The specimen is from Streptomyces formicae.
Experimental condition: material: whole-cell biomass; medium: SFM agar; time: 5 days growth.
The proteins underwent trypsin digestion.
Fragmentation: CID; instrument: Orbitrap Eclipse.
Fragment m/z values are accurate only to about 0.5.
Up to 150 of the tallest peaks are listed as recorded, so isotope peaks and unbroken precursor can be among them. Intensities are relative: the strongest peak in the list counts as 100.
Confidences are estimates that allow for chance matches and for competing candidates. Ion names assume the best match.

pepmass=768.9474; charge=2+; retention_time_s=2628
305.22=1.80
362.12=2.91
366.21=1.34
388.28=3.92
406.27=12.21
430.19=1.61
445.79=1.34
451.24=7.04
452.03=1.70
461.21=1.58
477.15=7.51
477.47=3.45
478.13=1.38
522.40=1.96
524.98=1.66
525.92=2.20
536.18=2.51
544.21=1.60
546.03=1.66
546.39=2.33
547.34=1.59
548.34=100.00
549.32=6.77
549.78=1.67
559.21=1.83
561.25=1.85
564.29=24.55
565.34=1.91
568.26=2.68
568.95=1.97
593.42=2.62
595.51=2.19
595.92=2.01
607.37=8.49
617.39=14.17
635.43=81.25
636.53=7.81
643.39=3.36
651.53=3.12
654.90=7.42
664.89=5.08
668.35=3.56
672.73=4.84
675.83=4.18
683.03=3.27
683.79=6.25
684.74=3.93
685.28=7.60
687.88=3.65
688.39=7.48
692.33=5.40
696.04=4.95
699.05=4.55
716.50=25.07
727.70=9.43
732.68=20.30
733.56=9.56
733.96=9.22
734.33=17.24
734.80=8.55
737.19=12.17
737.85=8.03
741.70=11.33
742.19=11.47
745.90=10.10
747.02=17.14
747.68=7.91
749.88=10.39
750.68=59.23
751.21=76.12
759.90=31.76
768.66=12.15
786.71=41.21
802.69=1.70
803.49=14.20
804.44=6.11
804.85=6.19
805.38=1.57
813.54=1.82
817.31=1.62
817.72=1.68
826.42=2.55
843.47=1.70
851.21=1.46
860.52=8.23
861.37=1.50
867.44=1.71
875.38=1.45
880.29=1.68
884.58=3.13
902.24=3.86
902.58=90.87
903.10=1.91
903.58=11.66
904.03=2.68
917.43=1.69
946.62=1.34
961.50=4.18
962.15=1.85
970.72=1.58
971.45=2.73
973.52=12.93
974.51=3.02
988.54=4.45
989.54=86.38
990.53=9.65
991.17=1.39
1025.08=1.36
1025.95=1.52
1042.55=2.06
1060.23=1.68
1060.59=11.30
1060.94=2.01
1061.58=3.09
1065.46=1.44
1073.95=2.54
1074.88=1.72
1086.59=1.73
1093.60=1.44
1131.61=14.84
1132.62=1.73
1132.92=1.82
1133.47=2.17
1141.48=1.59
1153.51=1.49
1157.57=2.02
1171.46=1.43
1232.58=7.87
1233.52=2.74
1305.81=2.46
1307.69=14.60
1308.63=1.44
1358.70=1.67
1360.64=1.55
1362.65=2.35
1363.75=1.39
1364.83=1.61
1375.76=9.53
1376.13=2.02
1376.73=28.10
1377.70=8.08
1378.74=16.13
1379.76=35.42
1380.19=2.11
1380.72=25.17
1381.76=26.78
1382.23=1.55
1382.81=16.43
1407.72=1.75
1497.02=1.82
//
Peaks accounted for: 451.24: y1, 548.34: y2, 734.33: y4, 902.58: y6, 973.52: y7, 1060.59: y8, 1131.61: y9, 406.27: b1, 564.29: b3, 635.43: b4, 803.49: b6, 860.52: b7, 989.54: b8, 716.50: y4-H2O, 884.58: y6-H2O, 1042.55: y8-H2O, 546.39: b3-H2O, 617.39: b4-H2O, 971.45: b8-H2O, 607.37: a4, 961.50: a8, 759.90: prec-H2O 2+, 549.32: y2 iso1, 565.34: b3 iso1, 636.53: b4 iso1, 804.44: b6 iso1, 861.37: b7 iso1, 974.51: y7 iso1, 990.53: b8 iso1, 1132.62: y9 iso1
Rank 1: (+304.21)-TASAPAGEPK(+304.21) (confidence 99%)
Elemental formula: C55[13C]14H115N13[15N]4O21
Backbone bonds with an ion: 8 of 9
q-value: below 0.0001
Protein match: Ribonuclease E (KY5_2715c, A0A291Q8D8)
Location: 200-209
Observed mass: 1535.880 Da
Order taken from the database: P5-A6